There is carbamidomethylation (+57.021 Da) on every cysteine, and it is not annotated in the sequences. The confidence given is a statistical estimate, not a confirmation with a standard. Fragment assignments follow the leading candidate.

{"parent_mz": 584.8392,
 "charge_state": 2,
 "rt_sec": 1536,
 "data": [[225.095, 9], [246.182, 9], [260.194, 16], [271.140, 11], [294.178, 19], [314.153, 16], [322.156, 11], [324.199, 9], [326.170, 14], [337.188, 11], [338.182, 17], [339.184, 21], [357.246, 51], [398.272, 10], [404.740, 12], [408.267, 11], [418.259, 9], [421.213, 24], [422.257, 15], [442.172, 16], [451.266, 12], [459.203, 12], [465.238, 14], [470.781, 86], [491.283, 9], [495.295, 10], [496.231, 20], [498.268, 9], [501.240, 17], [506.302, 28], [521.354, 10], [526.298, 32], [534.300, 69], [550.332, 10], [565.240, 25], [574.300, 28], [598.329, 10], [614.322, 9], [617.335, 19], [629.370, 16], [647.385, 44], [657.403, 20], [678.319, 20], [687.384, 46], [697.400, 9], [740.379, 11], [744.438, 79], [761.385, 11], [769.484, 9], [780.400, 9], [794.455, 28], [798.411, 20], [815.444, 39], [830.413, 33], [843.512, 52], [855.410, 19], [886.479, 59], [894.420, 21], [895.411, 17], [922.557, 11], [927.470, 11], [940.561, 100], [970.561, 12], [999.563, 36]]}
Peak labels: 294.18 = y2; 326.17 = b3; 338.18 = int. SHL; 422.26 = y7++; 451.27 = int. SHLL; 470.78 = y8++; 526.30 = y9-H2O++; 534.30 = int. PVSHL; 647.39 = int. PVSHLL; 657.40 = y5; 744.44 = y6; 843.51 = y7; 922.56 = y8-H2O; 940.56 = y8
Best candidate: VEPVSHLLFK (confidence 99%)
Modifications: none
Theoretical neutral mass: 1167.6652 Da
Intensity explained: 39%
Bonds covered: 5 of 9
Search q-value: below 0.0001
Further peaks fit a co-eluting peptide: AVLAQLGCPIK, 2+, precursor 585.34. Ions: 260.19 = y2; 357.25 = y3; 574.30 = y5; 687.38 = y6; 815.44 = y7; 886.48 = y8; 999.56 = y9

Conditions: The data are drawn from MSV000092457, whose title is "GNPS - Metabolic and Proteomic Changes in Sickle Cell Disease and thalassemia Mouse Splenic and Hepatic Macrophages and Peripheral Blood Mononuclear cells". The biological source of the sample is Mus musculus. Sample conditions: material: spleen macrophages; health: beta-thalassemia; genotype: Hbbth3/+ (heterozygous beta1/beta2 globin deletion). Cleaved with trypsin. MS instrument: timsTOF Pro 2.